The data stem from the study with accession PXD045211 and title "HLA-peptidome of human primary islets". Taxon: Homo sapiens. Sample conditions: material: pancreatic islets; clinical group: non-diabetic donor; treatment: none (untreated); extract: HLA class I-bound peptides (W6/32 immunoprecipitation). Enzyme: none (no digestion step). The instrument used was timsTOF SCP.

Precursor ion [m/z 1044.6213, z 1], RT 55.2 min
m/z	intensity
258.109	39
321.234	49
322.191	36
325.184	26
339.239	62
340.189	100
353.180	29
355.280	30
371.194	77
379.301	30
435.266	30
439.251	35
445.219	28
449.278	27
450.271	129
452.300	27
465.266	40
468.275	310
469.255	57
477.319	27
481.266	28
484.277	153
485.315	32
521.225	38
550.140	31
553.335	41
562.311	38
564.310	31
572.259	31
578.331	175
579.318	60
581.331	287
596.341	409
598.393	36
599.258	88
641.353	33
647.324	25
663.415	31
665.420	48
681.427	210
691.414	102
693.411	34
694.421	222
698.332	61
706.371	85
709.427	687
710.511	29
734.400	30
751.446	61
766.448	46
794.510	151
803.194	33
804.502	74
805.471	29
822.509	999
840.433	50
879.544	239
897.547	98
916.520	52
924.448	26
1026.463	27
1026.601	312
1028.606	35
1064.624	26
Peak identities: internal-EQ 258.109 | b3 339.239 | internal-PIE 340.189 | internal-IEQ-H2O 353.180 | internal-IEQ 371.194 | y4 449.278 | b4-H2O 450.271 | b4 468.275 | internal-IEQL 484.277 | b5-H2O 578.331 | b5-NH3 579.318 | internal-PIEQL 581.331 | b5 596.341 | a6 681.427 | b6-H2O 691.414 | internal-PIEQLL 694.421 | y6 706.371 | b6 709.427 | a7 794.510 | b7-H2O 804.502 | b7-NH3 805.471 | b7 822.509 | b8 879.544 | y8 916.520 | parent-H2O 1026.601
Candidate: KPIEQLLGF
Certainty: secure, 99%
Modifications: none; Molecular formula: C50H81N11O13; Mass error: +12.0 ppm; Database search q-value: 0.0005; Taxon: Homo sapiens; Residues the ladder does not order: P2-I3